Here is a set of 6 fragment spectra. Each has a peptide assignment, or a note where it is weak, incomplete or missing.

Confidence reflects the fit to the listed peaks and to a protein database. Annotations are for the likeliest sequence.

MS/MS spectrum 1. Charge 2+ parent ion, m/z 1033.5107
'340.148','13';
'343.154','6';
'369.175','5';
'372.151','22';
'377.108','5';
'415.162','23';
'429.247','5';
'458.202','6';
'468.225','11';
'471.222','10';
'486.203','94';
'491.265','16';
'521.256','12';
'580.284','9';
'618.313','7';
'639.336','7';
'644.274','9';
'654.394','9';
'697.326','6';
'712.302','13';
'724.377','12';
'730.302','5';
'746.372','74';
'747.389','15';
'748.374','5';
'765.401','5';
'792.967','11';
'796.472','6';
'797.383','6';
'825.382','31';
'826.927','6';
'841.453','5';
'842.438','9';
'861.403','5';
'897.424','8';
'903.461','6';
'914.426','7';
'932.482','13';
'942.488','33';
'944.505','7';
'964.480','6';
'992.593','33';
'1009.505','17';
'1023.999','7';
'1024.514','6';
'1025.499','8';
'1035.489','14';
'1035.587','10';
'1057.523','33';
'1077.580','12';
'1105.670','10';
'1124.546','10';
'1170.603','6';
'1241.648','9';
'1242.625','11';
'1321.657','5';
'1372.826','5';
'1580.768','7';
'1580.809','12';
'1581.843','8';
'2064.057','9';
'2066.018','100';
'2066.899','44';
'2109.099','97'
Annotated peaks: y4 at 491.265, y8 at 932.482, y13++ at 748.374, b3 at 372.151, b4 at 471.222, b8 at 841.453, prec-H2O++ at 1023.999, prec-NH3++ at 1024.514
Peptide candidates:
#1 DQQVVTAVEYQEAILAC[Carbamidomethyl]K at M+1 (confidence 20%)
#2 ADPPNATASASSREGLPEAPK (confidence 5%)

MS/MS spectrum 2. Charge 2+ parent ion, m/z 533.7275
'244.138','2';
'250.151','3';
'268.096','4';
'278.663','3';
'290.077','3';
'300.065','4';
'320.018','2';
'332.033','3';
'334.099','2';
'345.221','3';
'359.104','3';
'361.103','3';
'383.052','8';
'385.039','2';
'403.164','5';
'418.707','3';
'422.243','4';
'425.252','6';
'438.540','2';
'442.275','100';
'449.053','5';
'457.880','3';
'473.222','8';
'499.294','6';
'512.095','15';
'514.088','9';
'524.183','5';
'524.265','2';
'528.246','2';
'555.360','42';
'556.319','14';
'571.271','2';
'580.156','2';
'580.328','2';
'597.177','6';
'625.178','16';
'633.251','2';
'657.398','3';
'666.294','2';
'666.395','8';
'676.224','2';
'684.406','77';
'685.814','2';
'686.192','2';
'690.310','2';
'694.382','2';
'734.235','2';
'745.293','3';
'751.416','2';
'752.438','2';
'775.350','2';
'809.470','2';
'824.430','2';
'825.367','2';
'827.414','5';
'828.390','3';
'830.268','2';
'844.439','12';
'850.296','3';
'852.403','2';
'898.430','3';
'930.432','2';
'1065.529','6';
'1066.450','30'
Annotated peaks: y3 at 345.221, y4 at 442.275, y5 at 555.360, y6 at 684.406, y7 at 844.439, b2 at 383.052, b3 at 512.095, b4 at 625.178, y4-NH3 at 425.252, y6-H2O at 666.395, y7-NH3 at 827.414, prec at 1066.450, internal-C[Carbamidomethyl]EL at 403.164
Peptide candidates:
#1 C[Cysteinyl]C[Carbamidomethyl]ELPGLR (confidence 90%)

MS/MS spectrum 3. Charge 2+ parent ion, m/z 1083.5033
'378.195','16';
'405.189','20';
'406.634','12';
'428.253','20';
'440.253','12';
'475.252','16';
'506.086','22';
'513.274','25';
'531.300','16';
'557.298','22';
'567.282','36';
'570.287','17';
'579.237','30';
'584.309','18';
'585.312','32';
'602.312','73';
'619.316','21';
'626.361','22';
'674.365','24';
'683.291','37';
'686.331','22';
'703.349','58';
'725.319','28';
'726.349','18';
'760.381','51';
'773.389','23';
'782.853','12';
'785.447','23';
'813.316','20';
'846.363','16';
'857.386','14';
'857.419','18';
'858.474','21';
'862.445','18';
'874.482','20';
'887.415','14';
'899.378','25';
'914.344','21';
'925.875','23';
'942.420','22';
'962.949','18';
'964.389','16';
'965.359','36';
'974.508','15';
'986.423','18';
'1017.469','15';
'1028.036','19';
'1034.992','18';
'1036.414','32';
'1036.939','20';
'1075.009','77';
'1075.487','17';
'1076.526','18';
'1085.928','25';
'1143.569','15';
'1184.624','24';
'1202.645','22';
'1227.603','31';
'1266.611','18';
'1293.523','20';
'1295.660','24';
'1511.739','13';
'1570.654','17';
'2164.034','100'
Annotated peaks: nothing assigned
Peptide candidates: unidentified

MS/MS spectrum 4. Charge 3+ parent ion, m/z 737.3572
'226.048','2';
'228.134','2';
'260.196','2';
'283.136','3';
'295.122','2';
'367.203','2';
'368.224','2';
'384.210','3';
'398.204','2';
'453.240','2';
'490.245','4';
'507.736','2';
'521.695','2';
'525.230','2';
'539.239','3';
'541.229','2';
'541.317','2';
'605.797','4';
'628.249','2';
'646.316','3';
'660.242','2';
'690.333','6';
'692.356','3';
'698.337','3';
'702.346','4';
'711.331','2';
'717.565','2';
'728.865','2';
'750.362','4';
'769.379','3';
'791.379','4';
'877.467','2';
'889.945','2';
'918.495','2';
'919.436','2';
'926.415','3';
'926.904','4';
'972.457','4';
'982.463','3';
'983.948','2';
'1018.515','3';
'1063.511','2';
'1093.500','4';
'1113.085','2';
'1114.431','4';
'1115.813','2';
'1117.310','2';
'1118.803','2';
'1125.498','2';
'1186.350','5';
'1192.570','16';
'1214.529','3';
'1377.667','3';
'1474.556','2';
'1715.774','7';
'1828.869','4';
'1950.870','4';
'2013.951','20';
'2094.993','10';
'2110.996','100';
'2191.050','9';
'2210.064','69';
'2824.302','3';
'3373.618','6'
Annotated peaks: y2 at 260.196, y4 at 490.245, y6 at 690.333, y7 at 791.379, y8 at 919.436, y9 at 1018.515, y15 at 1715.774, y16 at 1828.869, y18 at 2013.951, y19 at 2110.996, b6 at 646.316, b10 at 1063.511, b11 at 1192.570, b18 at 1950.870, prec at 2210.064, internal-NL at 228.134
Peptide candidates:
#1 VPANLENVGFEVQTAEDDLK with a sodium ion in place of a proton (+21.982 Da) (unlocalised) (confidence 90%)

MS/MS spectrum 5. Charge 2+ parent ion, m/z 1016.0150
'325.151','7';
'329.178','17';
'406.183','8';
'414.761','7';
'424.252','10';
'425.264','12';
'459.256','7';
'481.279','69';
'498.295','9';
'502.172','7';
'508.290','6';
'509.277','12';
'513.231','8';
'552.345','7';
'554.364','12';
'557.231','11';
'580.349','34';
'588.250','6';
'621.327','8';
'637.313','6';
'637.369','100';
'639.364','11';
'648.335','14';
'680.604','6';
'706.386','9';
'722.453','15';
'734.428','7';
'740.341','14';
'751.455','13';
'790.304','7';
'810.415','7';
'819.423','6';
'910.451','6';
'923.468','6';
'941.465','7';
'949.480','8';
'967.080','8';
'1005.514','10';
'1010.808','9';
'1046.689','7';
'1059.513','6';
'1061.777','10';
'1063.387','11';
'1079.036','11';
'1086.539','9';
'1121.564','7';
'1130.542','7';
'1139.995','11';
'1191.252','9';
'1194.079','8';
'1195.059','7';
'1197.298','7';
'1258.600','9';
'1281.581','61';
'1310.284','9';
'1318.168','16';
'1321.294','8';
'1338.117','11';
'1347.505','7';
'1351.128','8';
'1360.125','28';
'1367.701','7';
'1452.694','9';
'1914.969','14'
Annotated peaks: y6 at 740.341, y11 at 1281.581, b4 at 424.252, b5 at 481.279, b6 at 580.349, b7 at 637.369
Peptide candidates:
#1 [Delta:H(2)C(2)]-VVAQGVGIPEDSIFTMADR (confidence 40%)

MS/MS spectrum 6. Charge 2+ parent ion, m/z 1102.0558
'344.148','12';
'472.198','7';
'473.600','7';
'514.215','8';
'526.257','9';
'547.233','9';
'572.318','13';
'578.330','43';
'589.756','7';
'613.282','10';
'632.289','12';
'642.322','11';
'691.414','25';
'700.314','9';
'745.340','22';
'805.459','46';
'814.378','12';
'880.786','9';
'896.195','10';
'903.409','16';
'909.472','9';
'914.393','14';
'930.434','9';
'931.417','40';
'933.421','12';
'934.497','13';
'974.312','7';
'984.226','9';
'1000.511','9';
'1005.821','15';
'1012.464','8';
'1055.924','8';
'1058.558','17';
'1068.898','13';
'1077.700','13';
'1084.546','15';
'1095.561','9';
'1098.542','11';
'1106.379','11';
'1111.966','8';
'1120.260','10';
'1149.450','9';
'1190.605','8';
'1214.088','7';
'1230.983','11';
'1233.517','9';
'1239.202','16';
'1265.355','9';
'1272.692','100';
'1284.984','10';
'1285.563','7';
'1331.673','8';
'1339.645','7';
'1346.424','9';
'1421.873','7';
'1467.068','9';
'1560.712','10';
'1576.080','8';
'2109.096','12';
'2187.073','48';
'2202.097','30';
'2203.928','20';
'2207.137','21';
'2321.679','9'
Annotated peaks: y5 at 578.330, y6 at 691.414, y7 at 805.459, y8 at 934.497, y11 at 1272.692, b3 at 344.148, b7 at 745.340, b8 at 931.417, b6-H2O at 613.282, b8-NH3 at 914.393
Peptide candidates:
#1 VN[Deamidated]ESSLNWPQLENIGNFIK (confidence 85%)

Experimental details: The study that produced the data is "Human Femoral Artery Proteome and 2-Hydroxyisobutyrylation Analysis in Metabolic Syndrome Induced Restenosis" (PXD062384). Organism(s): Homo sapiens. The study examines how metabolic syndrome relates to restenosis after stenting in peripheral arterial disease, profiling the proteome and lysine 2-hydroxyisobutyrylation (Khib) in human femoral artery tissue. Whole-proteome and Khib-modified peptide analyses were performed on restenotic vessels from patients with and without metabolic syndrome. Proteins were proteolysed with trypsin. Source instrument: timsTOF Pro. Charge deconvolution was applied to those fragments whose charge was readable.